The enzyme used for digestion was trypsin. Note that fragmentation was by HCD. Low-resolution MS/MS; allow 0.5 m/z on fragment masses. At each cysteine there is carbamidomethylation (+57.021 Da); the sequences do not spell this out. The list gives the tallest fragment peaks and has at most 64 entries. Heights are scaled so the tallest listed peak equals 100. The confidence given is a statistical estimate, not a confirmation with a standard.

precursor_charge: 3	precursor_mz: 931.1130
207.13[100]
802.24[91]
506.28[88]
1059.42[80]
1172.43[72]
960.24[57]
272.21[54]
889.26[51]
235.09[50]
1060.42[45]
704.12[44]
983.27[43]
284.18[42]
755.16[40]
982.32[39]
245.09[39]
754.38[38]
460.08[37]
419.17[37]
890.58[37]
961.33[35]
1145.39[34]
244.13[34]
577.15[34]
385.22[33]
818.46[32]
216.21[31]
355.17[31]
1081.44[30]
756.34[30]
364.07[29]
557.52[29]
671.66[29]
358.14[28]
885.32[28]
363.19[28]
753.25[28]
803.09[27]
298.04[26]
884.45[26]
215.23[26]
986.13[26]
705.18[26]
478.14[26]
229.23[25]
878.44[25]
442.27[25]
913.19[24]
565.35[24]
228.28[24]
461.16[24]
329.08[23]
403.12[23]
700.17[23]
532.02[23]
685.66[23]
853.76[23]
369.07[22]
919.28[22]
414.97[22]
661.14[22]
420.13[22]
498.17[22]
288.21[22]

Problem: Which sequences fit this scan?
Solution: SFENVDELIDASEGLIVASPNFCHK
Match confidence: very strong, 99%
Other possibilities: -

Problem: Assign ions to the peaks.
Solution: 284.18: y2 | 705.18: y5 | 802.24: y6 | 889.26: y7 | 960.24: y8 | 1059.42: y9 | 1172.43: y10 | 671.66: y12^2 | 986.13: y18^2 | 235.09: b2 | 364.07: b3 | 478.14: b4 | 577.15: b5 | 661.14: b12^2 | 460.08: b4-H2O | 1145.39: b10-NH3 | 803.09: y6 isotope | 961.33: y8 isotope | 1060.42: y9 isotope

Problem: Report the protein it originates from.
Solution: Glucose-6-phosphate 3-dehydrogenase (ntdC, O07564), residues 50 to 74.

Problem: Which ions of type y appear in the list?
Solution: y2, y5, y6, y7, y8, y9, y10, y12 and y18.

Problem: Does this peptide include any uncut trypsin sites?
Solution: There are none.